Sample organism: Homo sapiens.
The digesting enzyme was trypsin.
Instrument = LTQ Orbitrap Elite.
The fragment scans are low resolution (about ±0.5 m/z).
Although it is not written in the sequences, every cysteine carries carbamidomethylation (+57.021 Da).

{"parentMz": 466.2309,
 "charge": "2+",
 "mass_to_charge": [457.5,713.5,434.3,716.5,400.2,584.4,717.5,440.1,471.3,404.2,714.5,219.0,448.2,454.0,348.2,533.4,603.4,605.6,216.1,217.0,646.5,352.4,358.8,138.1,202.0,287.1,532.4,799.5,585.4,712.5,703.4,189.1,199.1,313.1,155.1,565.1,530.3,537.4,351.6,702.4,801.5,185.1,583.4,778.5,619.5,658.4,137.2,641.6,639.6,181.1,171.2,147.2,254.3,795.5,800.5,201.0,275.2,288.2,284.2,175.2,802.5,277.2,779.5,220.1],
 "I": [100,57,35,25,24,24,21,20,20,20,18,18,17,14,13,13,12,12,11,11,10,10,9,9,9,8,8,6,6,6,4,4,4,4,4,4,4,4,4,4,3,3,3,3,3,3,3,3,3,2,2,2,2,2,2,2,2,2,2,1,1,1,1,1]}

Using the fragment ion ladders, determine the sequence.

The 2+ precursor ion, m/z 466.2309, has neutral mass 930.447 Da.

y series | from C-terminus | start H2O + H+ (19.018):
y 185.1: +166.1 = residues left unassigned
y 313.1: +128.0 = K/Q
y 400.2: +87.1 = S
y 471.3: +71.1 = A
y 584.4: +113.1 = L/I
y 713.5: +129.1 = E
End of the y ladder to MH+: 218.0 = perhaps A + F, or A + M(+15.99), or M + S (order unknown)

b-ion series, N-terminus onward, starting at 1.007 (a proton):
b2 219.0: +218.0 = perhaps A + F, or A + M(+15.99), or M + S (order unknown)
b3 348.2: +129.2 = E
b5 532.4: +184.2 = perhaps A + L/I, or P + S (order unknown)
b6 619.5: +87.1 = S
The last b ion falls 293.9 short of MH+ minus water, which corresponds to perhaps F + F, or F + M(+15.99), or M + Y, or M(+15.99) + M(+15.99) (order unknown)

Sequence with mass gaps: <218.0>ELAS(K/Q)<166.1>. L = Leu or Ile.

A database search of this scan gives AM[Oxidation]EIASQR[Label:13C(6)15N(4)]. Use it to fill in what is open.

218.0 Da is AM[Oxidation], whose residues add up to 218.073.
166.1 Da is R[Label:13C(6)15N(4)], whose residues add up to 166.109.
Total: 930.447 Da calculated, 930.447 Da from the precursor.

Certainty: high
Identified fragments:
* 185.1 = y1
* 313.1 = y2
* 400.2 = y3
* 471.3 = y4
* 584.4 = y5
* 713.5 = y6
* 219.0 = b2
* 348.2 = b3
* 532.4 = b5
* 619.5 = b6
* 457.5 = parent-H2O++
* 585.4 = y5 iso1
* 714.5 = y6 iso1